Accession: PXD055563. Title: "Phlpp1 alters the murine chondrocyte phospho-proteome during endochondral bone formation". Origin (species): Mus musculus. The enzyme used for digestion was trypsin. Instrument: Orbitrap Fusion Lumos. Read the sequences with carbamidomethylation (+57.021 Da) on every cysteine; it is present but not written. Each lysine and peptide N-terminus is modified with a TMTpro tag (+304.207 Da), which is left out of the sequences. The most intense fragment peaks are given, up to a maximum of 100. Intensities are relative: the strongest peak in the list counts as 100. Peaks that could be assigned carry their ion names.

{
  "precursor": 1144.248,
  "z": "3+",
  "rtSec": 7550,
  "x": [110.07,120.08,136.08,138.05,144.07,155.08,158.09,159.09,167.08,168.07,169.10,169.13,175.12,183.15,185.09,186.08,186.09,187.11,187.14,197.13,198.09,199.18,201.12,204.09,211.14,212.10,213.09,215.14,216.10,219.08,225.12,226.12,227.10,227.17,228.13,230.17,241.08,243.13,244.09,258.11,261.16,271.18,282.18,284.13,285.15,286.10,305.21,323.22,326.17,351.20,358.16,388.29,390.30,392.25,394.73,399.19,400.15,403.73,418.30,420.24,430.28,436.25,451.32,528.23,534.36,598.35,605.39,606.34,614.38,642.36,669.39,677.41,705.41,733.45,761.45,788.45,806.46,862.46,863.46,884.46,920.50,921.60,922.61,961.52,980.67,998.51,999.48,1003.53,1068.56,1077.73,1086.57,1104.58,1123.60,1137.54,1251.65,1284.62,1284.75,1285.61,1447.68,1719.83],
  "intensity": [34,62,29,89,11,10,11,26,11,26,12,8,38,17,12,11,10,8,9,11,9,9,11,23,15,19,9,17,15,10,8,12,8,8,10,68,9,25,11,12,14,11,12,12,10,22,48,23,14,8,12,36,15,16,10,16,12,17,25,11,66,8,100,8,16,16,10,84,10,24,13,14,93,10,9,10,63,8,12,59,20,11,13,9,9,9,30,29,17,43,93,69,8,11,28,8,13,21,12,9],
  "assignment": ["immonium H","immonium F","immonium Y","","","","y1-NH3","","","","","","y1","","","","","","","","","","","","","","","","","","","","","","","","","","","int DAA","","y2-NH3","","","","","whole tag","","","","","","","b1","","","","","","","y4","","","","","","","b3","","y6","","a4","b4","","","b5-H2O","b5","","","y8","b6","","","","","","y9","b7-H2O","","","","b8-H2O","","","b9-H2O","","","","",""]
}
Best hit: SVDVTNTTFLLM(ox)AASIYFHDQNPDAALR
Match probability: 0.90
Modifications: oxidation on M12
Molecular formula: C146[13C]7H237N37[15N]2O48S
Cleavages seen: 10 of 27
Protein's organism: Mus musculus
Neutral mass: 3429.722 Da